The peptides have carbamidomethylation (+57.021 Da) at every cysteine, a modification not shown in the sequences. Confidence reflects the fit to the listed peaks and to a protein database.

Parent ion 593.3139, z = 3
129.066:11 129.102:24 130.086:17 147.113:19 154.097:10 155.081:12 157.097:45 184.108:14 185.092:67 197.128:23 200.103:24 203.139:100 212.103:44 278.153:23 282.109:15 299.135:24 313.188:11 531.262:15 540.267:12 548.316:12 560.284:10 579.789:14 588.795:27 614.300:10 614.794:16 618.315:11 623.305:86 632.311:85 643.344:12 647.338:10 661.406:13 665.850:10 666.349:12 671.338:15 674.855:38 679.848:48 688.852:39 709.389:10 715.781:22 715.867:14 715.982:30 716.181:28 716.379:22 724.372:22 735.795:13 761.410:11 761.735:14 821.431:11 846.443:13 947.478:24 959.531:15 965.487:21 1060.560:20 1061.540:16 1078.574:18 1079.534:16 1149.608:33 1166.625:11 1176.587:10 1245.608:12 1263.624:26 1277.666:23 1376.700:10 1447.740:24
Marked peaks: a2+ 157.097, int. PN-CO 184.108, b2+ 185.092, int. AQ 200.103, y2+ 203.139, int. PN 212.103, b3-NH3+ 282.109, b3+ 299.135, y3-H2O+ 313.188, int. PSLLH 548.316, b10++ 560.284, b11-H2O++ 579.789, b11++ 588.795, b12-H2O++ 623.305, b12++ 632.311, int. PSLLHL 661.406, b13-H2O++ 679.848, b13++ 688.852, b7+ 709.389, b14++ 724.372, b8+ 846.443, b9+ 959.531, b11+ 1176.587, b12-H2O+ 1245.608, b12+ 1263.624, b13+ 1376.700, b14+ 1447.740
Ranked matches: {"SPNPSLLHLCGSLAQLA": "99%"}
Molecular formula: C77H128N22O24S | Monoisotopic mass: 1776.9193 Da | Intensity explained: 56% | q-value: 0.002 | Measured neutral mass: 1776.920 Da | Peptide ends: one end was not made by the enzyme

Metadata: Proteins were proteolysed with trypsin. Setup: Orbitrap Exploris 480, HCD.